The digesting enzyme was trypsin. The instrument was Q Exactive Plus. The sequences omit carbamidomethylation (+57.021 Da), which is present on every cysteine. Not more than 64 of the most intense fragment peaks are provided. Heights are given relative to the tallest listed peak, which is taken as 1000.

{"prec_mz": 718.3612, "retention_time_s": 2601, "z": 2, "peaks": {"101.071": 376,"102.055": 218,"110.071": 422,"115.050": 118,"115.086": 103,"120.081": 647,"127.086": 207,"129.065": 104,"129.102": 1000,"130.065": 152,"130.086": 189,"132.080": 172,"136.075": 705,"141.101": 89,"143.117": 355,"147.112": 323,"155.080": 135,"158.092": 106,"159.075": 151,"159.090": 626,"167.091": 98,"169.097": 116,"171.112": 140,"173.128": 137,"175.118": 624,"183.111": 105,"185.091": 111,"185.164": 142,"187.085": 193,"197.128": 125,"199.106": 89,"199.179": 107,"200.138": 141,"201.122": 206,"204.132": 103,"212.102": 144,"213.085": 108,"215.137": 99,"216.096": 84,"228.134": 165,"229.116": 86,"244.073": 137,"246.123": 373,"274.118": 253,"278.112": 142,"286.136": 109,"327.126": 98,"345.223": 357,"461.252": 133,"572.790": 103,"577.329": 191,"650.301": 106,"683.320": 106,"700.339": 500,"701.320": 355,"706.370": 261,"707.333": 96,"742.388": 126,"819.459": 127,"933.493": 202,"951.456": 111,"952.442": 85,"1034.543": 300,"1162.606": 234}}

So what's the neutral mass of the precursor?
Take the m/z, subtract 1.00728, multiply what remains by 2, and you get 1434.708 Da.

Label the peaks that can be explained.
y1 +R 175.118
y5 577.329
y6 +E 706.370
y7 +L 819.459
y8 +N 933.493
y9 +T 1034.543
y10 +Q 1162.606
b2 +SW 274.118
y1-17 158.092
a2 246.123
imm. Q 101.071
imm. E 102.055
imm. W 159.090

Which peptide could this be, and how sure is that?
SWQTNLETTSIR
Probability correct: 99%
Runners-up: none

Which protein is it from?
Beta-catenin-like protein 1 N-terminal domain-containing protein (PTTT1_LOCUS11729, A0A8J9TH50), residues 512 to 523.

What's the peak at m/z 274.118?
The ion b2 gives the peak at m/z 274.118; it corresponds to the first 2 residues (SW), charge 1+.